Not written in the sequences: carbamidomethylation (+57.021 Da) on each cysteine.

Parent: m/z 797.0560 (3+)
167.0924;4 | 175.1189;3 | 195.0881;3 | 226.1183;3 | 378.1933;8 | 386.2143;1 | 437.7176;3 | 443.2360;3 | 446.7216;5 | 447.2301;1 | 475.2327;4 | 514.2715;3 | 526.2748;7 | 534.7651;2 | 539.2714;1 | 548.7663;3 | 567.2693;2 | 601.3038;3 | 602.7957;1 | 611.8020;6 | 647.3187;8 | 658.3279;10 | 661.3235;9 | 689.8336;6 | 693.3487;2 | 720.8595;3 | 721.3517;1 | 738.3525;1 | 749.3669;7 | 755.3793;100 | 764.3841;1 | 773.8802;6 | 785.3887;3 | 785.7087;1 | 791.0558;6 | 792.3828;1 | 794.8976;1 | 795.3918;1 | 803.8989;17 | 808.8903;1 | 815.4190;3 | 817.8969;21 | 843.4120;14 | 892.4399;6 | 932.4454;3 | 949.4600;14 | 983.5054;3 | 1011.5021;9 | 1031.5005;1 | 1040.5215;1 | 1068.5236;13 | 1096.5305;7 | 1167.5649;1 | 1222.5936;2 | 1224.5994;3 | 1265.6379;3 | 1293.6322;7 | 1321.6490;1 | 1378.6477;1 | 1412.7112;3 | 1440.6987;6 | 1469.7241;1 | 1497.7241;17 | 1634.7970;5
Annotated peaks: y1 +R (175.1189), y4 +GPG (386.2143), y5 +G (443.2360), y6 +A (514.2715), y7 +S (601.3038), y8 +G (658.3279), y9 +P (755.3793), y9++ (378.1933), y10 +H (892.4399), y10++ (446.7216), y11 +G (949.4600), y11++ (475.2327), y12 +F (1096.5305), y12++ (548.7663), y13 +A (1167.5649), y14 +G (1224.5994), y15 +P (1321.6490), y15++ (661.3235), y16 +G (1378.6477), y16++ (689.8336), y18++ +PA (773.8802), y21++ +PGY (932.4454), b6 (526.2748), b9 +PGY (843.4120), b11 +PA (1011.5021), b12 +G (1068.5236), b12++ (534.7651), b14 +PG (1222.5936), b14++ (611.8020), b15 +A (1293.6322), b15++ (647.3187), b16 +F (1440.6987), b16++ (720.8595), b17 +G (1497.7241), b17++ (749.3669), b18 +H (1634.7970), b18++ (817.8969), y9-NH3 (738.3525), y10-H2O++ (437.7176), b14-H2O++ (602.7957), b18-H2O++ (808.8903), a9 (815.4190), a11 (983.5054), a12 (1040.5215), a15 (1265.6379), a16 (1412.7112), a17 (1469.7241), prec-H2O+++ (791.0558), int(GH-CO) (167.0924), int(GH) (195.0881), int(GPA) (226.1183), int(PGAFGH) (567.2693)
Ranking:
- GSGPARPGYPAGPGAFGHPGSAGGPGR (secure, 99%)
Calculated mass: 2388.1472 Da
Explained intensity: 91%
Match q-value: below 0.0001
Order taken from the database: G1-R6, P7-Y9, P10-A11, G24-G26

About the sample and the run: In terms of species, the sample is from Frankia alni ACN14a. Recorded for this sample: strain: ACN14a. Proteolysis was carried out with trypsin. Spectra were acquired on Q Exactive.